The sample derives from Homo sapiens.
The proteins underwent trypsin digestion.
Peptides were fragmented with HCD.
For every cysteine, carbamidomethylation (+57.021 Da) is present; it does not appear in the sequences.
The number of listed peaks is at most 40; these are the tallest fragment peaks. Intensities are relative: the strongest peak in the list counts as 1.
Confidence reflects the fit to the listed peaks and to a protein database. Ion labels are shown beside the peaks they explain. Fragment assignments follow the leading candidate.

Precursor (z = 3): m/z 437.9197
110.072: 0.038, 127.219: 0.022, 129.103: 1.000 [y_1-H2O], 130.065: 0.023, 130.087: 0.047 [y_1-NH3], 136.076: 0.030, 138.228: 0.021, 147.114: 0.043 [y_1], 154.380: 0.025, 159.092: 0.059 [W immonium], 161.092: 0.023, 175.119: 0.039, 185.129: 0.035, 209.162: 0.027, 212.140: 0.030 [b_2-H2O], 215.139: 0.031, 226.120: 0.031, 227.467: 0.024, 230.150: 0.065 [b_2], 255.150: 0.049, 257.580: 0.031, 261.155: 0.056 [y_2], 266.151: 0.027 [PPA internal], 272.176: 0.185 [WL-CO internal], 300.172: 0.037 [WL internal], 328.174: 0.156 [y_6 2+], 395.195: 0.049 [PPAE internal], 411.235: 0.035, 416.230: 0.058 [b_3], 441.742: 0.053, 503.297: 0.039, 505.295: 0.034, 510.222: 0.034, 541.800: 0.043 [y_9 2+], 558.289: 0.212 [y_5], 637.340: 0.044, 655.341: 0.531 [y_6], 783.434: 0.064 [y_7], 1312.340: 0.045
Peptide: TKWLKPPAENK, secure, 99%
PTMs: none
Formula: C61H98N16O16
Calculated monoisotopic mass: 1310.7347 Da
Precursor error: +2.0 ppm
Intensity explained: 78%
Backbone bonds with an ion: 7 of 10
Observed mass: 1310.737 Da